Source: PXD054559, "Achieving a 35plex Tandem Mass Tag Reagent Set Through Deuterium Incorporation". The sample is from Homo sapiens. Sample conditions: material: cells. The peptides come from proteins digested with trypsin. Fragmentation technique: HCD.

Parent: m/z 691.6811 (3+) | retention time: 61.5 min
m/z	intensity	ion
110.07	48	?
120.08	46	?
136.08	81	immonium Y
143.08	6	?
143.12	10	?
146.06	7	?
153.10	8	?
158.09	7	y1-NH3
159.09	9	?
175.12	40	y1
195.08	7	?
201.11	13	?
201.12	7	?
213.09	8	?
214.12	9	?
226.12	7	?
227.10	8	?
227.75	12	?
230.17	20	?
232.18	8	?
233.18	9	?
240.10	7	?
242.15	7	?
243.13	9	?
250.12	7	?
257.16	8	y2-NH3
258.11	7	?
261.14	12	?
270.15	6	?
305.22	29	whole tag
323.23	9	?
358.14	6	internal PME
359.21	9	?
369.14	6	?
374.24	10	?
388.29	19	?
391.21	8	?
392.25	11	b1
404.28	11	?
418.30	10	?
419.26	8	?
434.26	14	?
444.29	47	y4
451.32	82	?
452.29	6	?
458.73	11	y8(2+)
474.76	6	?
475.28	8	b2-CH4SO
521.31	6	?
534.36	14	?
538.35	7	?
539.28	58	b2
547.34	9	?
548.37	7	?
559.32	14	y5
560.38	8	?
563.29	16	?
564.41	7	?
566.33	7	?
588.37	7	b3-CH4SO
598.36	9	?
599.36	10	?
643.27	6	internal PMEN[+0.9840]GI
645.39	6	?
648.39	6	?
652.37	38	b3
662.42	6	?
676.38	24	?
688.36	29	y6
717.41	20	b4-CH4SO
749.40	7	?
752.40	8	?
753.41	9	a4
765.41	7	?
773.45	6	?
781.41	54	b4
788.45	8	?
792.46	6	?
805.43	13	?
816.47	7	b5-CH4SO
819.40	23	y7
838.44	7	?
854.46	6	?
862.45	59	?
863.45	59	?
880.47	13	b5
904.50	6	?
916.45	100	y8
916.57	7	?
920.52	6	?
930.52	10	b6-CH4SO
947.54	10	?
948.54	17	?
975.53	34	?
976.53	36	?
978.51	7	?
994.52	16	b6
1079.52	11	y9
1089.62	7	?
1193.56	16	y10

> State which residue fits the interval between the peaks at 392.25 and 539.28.
That is a gap of 147.03, so it matches methionine (M) with oxidation (residue mass 147.04).

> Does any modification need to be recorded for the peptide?
Yes, the peptide carries a TMTpro tag on the N-terminus, oxidation on M2 and deamidation on N11.

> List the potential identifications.
#1 [+304.2071]-SM[+15.9949]LEVNYPMEN[+0.9840]GIVR [0.99]

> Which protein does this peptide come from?
Actin-related protein 2 (ACTR2, P61160), residues 66 to 80.

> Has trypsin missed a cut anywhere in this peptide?
Missed cleavages: none.

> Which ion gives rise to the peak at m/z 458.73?
m/z 458.73 represents y8(2+), namely the last 8 residues (PMENGIVR), charge 2+.

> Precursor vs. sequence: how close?
Theory gives m/z 691.6820; the error is then -1.4 ppm.